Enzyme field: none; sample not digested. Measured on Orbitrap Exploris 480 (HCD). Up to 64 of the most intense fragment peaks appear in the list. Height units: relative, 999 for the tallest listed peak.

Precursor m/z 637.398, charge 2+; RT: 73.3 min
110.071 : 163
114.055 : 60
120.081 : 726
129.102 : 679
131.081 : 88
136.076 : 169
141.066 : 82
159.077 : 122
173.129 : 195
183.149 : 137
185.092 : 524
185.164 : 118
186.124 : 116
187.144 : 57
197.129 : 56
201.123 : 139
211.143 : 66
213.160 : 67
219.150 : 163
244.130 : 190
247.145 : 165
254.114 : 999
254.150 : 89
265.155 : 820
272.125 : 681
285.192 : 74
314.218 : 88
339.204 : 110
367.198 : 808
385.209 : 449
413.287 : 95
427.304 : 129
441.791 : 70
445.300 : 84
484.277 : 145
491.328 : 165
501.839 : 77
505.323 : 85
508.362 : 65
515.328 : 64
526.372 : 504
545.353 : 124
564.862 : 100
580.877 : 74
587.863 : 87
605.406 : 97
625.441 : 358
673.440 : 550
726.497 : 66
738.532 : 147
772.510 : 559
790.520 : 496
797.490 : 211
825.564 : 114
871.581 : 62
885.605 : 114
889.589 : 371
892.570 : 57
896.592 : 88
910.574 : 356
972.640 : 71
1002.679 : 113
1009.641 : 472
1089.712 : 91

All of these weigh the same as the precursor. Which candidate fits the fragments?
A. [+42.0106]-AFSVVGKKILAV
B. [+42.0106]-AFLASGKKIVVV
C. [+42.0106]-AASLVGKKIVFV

C = [+42.0106]-AASLVGKKIVFV. Looking at matched b and y ions, we get 2 for A, 2 for B and 19 for C.

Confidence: 99%
Ions assigned: b1 at 114.055; immonium F at 120.081; int AS-CO at 131.081; int AS-H2O at 141.066; int AS at 159.077; int SL-CO at 173.129; b2 at 185.092; int LV-CO at 185.164; int GK at 186.124; int SL at 201.123; int LV at 213.160; a3 at 244.130; y2-H2O at 247.145; b3-H2O at 254.114; y2 at 265.155; b3 at 272.125; int VGK at 285.192; int GKK at 314.218; b4-H2O at 367.198; b4 at 385.209; int VGKK at 413.287; int GKKI at 427.304; y8(2+) at 445.300; b5 at 484.277; y9(2+) at 501.839; b10(2+) at 505.323; y10(2+) at 545.353; y11(2+) at 580.877; y5 at 605.406; y7 at 790.520; b8 at 797.490; y8 at 889.589; b9-H2O at 892.570; b9 at 910.574; y9 at 1002.679; b10 at 1009.641; y10 at 1089.712